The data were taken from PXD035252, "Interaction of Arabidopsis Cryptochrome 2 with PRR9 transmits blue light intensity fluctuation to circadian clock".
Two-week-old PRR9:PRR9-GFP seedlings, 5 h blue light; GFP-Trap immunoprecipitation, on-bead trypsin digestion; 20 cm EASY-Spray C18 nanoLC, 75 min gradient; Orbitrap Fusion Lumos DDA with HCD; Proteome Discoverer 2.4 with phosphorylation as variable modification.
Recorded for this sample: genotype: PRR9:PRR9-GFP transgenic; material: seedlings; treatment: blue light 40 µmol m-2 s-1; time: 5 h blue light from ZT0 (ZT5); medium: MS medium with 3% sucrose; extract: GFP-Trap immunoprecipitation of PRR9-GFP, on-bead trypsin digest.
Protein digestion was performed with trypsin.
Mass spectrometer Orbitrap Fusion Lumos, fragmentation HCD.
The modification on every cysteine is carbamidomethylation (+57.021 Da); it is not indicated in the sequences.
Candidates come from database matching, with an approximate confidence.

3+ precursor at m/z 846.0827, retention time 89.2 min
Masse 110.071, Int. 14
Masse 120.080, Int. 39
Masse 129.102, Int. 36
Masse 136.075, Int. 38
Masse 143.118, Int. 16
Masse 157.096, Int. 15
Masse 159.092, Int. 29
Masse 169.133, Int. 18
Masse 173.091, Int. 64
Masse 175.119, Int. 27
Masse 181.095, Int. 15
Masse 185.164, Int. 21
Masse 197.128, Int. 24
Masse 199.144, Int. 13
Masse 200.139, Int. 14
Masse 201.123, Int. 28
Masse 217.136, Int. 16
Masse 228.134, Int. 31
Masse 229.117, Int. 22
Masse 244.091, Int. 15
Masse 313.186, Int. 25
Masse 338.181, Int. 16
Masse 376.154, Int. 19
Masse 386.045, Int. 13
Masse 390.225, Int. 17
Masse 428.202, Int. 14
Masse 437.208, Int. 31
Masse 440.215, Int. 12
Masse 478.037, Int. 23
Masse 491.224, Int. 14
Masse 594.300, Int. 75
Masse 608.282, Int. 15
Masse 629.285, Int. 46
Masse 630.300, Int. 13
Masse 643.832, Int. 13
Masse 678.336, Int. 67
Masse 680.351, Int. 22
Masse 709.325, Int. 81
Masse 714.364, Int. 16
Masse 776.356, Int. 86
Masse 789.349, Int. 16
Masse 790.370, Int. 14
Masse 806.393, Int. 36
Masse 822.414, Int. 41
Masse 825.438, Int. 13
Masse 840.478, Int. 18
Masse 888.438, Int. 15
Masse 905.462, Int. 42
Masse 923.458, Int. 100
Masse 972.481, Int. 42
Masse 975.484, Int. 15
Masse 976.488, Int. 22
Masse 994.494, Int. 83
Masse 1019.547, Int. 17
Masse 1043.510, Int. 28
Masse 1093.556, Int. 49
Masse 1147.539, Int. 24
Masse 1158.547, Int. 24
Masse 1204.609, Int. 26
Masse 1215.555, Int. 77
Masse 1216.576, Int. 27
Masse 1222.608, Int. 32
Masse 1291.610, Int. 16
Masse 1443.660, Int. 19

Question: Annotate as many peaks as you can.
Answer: 923.458 -> y_8 | 776.356 -> b_6 | 994.494 -> y_9 | 709.325 -> y_6 | 1215.555 -> b_11 | 594.300 -> y_5 | 173.091 -> AT internal | 1093.556 -> y_10 | 629.285 -> b_5 | 972.481 -> b_8 | 905.462 -> y_8-H2O | 822.414 -> y_7 | 120.080 -> F immonium | 129.102 -> GV-CO internal | 1222.608 -> y_11 | 437.208 -> b_7++ | 1043.510 -> b_9 | 201.123 -> LD-CO internal | 175.119 -> y_1 | 1204.609 -> y_11-H2O | 1158.547 -> b_10 | 197.128 -> PV internal | 229.117 -> LD internal | 976.488 -> y_9-H2O | 1443.660 -> b_13 | 169.133 -> PV-CO internal | 244.091 -> ADG internal | 157.096 -> GV internal | 608.282 -> b_11++ | 428.202 -> b_7-H2O++ | 440.215 -> PVADG internal

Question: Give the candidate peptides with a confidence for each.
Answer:
1. ERLDDFPVADGVEVATIDSFQGR (prob. 99%)

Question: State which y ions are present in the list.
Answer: y1, y5, y6, y7, y8, y9, y10 and y11.

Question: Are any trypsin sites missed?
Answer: It contains 1, located after R2.

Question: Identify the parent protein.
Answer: Helicase ATP-binding domain-containing protein (AXX17_At5g33380, A0A178UJD5), residues 850 to 872 (shared; other genes: 4).

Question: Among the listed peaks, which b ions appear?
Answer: b5, b6, b7, b8, b9, b10, b11 and b13.